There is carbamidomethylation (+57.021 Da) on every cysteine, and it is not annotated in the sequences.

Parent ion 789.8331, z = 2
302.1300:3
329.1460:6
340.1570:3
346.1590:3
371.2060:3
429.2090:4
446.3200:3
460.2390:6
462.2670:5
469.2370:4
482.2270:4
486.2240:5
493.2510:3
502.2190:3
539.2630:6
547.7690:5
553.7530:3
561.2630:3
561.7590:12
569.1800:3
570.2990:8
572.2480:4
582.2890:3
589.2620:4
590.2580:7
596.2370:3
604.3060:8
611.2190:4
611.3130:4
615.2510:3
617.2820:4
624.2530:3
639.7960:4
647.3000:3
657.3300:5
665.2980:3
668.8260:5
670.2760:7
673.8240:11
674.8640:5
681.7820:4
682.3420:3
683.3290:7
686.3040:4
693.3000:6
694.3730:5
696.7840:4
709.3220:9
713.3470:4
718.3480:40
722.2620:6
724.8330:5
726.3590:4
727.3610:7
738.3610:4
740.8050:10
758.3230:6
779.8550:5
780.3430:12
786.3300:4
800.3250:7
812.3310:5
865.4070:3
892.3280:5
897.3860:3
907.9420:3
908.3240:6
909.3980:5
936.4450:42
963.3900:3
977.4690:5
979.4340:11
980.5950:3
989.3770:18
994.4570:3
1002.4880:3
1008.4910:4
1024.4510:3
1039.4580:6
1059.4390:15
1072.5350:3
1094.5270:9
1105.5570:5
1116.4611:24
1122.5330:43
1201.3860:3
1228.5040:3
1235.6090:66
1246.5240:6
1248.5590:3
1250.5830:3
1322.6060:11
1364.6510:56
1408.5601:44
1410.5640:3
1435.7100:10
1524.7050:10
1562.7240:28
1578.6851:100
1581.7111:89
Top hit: no reliable match
Precursor neutral mass: 1577.652 Da

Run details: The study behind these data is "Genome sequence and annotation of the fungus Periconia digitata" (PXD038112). The sample was taken from Periconia digitata. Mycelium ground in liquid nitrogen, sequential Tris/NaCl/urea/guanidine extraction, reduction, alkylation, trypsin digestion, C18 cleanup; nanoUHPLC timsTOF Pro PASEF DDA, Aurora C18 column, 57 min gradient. Experimental condition: strain: Y3 (CNCM I-4278); material: mycelium. The proteins underwent trypsin digestion. These spectra were measured on timsTOF Pro.